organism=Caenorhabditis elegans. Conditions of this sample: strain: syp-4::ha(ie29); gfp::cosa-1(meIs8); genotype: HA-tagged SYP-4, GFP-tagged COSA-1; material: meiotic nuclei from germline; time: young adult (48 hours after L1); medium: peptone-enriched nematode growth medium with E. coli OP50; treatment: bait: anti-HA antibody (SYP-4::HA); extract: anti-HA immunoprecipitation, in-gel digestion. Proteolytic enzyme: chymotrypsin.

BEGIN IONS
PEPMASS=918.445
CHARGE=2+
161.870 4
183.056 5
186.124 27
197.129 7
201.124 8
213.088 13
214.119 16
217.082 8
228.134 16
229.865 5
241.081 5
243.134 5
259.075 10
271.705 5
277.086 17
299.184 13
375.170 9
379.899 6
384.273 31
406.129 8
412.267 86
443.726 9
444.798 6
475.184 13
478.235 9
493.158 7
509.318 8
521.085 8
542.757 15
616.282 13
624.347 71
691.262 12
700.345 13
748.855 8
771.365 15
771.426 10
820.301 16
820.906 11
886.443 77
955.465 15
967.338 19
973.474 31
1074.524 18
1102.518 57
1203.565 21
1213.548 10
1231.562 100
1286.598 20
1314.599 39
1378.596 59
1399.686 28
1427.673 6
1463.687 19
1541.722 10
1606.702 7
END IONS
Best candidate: RAALPDFDSEEM(ox)INVL (prob. 0.99)
Calculated monoisotopic mass: 1834.8771 Da
Intensity explained: 79%
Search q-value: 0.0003
Protein: Branched-chain-amino-acid aminotransferase, cytosolic (bcat-1, P54688)
Precursor neutral mass: 1834.875 Da
Labelled peaks: 186.12 internal NV-CO; 213.09 internal PD; 214.12 internal NV; 217.08 internal SE; 228.13 internal IN; 259.08 internal EM(ox)-H2O; 277.09 internal EM(ox); 299.18 b3; 375.17 internal M(ox)IN; 384.27 a4; 406.13 internal EEM(ox); 412.27 b4; 443.73 b8^2+; 475.18 internal PDFD; 478.24 b9-H2O^2+; 493.16 internal SEEM(ox); 509.32 b5; 542.76 b10-H2O^2+; 616.28 b11^2+; 624.35 b6; 691.26 internal PDFDSE; 886.44 b8; 955.47 b9-H2O; 973.47 b9; 1074.52 a10; 1102.52 b10; 1203.57 a11; 1213.55 b11-H2O; 1231.56 b11; 1314.60 b12-CH4SO; 1378.60 b12; 1427.67 b13-CH4SO; 1541.72 b14-CH4SO